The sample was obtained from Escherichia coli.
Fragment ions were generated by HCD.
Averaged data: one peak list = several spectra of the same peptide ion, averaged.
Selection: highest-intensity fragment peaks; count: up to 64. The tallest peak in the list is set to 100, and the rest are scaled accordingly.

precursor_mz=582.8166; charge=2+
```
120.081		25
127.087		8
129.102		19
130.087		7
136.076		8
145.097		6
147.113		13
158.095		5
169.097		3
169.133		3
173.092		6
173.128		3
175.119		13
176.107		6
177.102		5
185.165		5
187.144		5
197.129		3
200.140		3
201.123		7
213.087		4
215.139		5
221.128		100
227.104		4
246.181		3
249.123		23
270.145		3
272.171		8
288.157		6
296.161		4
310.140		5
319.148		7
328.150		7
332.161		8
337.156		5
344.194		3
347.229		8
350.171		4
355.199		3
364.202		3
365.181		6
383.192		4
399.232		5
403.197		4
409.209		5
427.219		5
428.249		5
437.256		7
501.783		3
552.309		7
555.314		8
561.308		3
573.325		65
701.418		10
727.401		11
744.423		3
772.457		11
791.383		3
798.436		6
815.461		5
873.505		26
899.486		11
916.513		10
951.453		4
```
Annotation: {"120.081": "immonium F", "129.102": "y1-H2O", "130.087": "y1-NH3", "147.113": "y1", "173.128": "TV-CO internal", "200.140": "AK internal", "201.123": "TV internal", "221.128": "a2", "227.104": "PE internal", "246.181": "y2", "249.123": "b2", "310.140": "PET-H2O internal", "328.150": "PET internal", "344.194": "T(+43.01)AK internal", "347.229": "y3", "355.199": "KPE internal", "365.181": "a3", "427.219": "PETV internal", "555.314": "y5-H2O", "573.325": "y5", "701.418": "y6", "772.457": "y7", "899.486": "y8-NH3", "916.513": "y8"}
Putative IDs:
1. TFT(+43.01)AKPETVK - 0.99
Elemental formula: C52H85N13O17
Monoisotopic mass: 1163.6186 Da
Backbone bonds with an ion: 7 of 9
Species: Escherichia coli
Order taken from the database: T1-F2, P6-E7